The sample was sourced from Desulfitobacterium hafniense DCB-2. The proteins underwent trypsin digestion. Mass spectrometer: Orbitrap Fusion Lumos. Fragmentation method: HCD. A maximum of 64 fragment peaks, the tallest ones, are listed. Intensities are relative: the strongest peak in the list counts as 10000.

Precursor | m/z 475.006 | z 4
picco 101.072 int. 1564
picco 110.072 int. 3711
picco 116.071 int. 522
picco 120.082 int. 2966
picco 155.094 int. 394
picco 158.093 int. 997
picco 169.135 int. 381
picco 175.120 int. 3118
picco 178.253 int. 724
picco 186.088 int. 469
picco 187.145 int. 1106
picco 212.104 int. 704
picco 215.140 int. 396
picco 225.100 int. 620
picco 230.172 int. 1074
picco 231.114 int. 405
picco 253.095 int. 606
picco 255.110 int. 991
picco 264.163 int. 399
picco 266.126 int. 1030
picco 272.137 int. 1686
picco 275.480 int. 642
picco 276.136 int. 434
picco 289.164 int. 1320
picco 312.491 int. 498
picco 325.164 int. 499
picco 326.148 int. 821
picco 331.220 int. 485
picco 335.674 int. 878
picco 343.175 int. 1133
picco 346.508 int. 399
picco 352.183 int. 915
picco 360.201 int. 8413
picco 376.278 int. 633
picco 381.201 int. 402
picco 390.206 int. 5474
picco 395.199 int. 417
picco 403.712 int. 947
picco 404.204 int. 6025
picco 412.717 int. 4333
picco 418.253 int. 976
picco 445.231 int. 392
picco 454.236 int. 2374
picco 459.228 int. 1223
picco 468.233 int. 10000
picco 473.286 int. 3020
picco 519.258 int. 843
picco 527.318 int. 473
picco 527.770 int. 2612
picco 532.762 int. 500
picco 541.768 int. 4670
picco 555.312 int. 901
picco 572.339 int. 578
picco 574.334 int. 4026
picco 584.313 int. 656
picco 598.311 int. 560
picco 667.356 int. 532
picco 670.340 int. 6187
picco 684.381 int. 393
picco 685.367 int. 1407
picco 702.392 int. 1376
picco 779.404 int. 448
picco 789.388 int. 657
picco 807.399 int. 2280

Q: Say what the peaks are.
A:
175.120	y1 +R
289.164	y2 +N
360.201	y3 +A
473.286	y4 +I
574.334	y5 +T
702.392	y6 +Q
331.220	b1 +[TMT6plex]-T
418.253	b2 +S
555.312	b3 +H
670.340	b4 +D
335.674	b4(2+)
807.399	b5 +H
404.204	b5(2+)
468.233	b6(2+) +Q
312.491	b6(3+)
541.768	b7(2+) +F
598.311	b8(2+) +I
158.093	y1-NH3
272.137	y2-NH3
343.175	y3-NH3
684.381	y6-H2O
685.367	y6-NH3
789.388	b5-H2O
395.199	b5-H2O(2+)
459.228	b6-H2O(2+)
532.762	b7-H2O(2+)
527.318	a3
779.404	a5
186.088	AN internal
187.145	TI-CO internal
215.140	TI internal
225.100	SH internal
253.095	HD internal
266.126	HQ internal
276.136	QF internal
101.072	imm. Q
110.072	imm. H
120.082	imm. F
230.172	tag ion

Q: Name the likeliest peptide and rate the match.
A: [TMT6plex]-TSHDHQFIQTIANR (confidence 99%)

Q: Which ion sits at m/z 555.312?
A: You are looking at b3 at m/z 555.312, which corresponds to the first 3 residues (TSH), charge 1+.

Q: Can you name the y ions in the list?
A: y1, y2, y3, y4, y5 and y6.